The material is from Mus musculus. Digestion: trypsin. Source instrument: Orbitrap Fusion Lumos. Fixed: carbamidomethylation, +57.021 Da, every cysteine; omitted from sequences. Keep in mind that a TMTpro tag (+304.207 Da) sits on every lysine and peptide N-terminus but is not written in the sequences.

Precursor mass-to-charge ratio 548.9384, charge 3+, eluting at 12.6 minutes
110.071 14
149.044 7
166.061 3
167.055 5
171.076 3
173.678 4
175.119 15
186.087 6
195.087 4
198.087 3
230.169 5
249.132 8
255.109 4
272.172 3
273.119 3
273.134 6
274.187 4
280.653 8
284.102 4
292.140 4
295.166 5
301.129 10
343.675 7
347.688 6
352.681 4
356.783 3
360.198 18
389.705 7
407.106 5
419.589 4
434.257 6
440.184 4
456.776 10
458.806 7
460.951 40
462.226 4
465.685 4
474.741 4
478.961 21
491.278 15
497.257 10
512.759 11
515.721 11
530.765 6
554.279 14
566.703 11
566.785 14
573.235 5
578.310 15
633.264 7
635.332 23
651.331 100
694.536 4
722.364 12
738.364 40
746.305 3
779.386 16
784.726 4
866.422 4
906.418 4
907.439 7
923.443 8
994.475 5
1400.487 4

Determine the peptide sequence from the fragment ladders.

The neutral mass calculated from the precursor m/z 548.9384 and charge 3+ is 1643.793 Da.

y ladder as read from the C-terminus, with water plus a proton (19.018) as the base:
y1 175.119: +156.101 = R
y3 360.198: +185.079 = a gap consistent with A + N, or G + Q
y4 497.257: +137.059 = H
y5 554.279: +57.022 = G
y6 651.331: +97.052 = P
y7 738.364: +87.033 = S
y8 866.422: +128.058 = Q
y9 923.443: +57.021 = G
From the last y ion to the whole peptide (MH+): 721.36 = residues not identified by this step

b ladder from the N-terminus, baseline proton = 1.007:
b1 434.257: +433.250 = a gap consistent with E, after taking off the terminal +304.21
b2 491.278: +57.021 = G
b3 578.310: +87.032 = S
b4 635.332: +57.022 = G
b5 722.364: +87.032 = S
b6 779.386: +57.022 = G
b7 907.439: +128.053 = Q
b8 994.475: +87.036 = S

The steps fix {433.250}GSGSGQSPGH{185.079}R, where a mass stands for residues that they leave open.

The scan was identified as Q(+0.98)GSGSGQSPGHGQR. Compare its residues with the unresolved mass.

- (+304.21)-Q(+0.98): calculated 433.250, observed 433.250
- GQ: calculated 185.080, observed 185.079
The whole peptide comes to 1643.794 Da, against 1643.793 measured.

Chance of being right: 0.99
What each peak is:
m/z 110.071: imm. H
m/z 175.119: y_1
m/z 186.087: internal GQ
m/z 195.087: internal GH
m/z 249.132: y_4^2
m/z 255.109: internal SGQ-H2O
m/z 273.119: internal SGQ
m/z 292.140: internal PGH
m/z 360.198: y_3
m/z 434.257: b_1
m/z 462.226: y_9^2
m/z 491.278: b_2
m/z 497.257: y_4
m/z 554.279: y_5
m/z 578.310: b_3
m/z 635.332: b_4
m/z 651.331: y_6
m/z 722.364: b_5
m/z 738.364: y_7
m/z 779.386: b_6
m/z 866.422: y_8
m/z 906.418: y_9-NH3
m/z 907.439: b_7
m/z 923.443: y_9
m/z 994.475: b_8